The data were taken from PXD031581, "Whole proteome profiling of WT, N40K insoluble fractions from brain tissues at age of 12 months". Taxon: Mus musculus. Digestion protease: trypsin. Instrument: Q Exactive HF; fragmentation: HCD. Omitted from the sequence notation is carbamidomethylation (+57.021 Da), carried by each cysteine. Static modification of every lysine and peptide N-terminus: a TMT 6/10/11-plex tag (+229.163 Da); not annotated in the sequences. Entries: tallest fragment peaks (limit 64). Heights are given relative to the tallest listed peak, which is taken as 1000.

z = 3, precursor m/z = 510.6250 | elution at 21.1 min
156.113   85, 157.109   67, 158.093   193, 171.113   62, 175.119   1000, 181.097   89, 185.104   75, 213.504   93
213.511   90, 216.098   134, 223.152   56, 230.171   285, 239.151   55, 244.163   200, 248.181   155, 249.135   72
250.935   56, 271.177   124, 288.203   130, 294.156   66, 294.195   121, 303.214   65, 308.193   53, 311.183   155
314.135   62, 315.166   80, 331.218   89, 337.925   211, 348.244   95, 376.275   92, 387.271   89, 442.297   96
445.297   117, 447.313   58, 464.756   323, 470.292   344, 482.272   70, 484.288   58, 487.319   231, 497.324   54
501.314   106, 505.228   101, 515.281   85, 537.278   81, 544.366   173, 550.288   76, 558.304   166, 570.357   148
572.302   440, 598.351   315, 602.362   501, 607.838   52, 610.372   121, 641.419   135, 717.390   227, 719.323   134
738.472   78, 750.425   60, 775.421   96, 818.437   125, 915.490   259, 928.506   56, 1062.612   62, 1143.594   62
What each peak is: {"175.119": "y1", "288.203": "y2", "387.271": "y3", "501.314": "y4", "602.362": "y5", "717.390": "y6", "818.437": "y7", "915.490": "y8", "331.218": "b1", "487.319": "b2", "244.163": "b2^2", "308.193": "b3^2", "928.506": "b6", "464.756": "b6^2", "515.281": "b7^2", "1143.594": "b8", "572.302": "b8^2", "157.109": "y1-18", "158.093": "y1-17", "271.177": "y2-17", "484.288": "y4-17", "470.292": "b2-17", "598.351": "b3-17", "216.098": "int. TN", "314.135": "int. PTD", "315.166": "int. TNV", "230.171": "tag ion"}
Proposed sequence: TRQPTDTNVIR 0.99
PTMs: only the fixed ones
Theoretical neutral mass: 1528.8524 Da
Mass error: +0.5 ppm
Explained intensity: 61%
Backbone bonds with an ion: 10 of 10
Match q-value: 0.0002
From protein: Tetratricopeptide repeat protein 9A (Ttc9, Q3V038)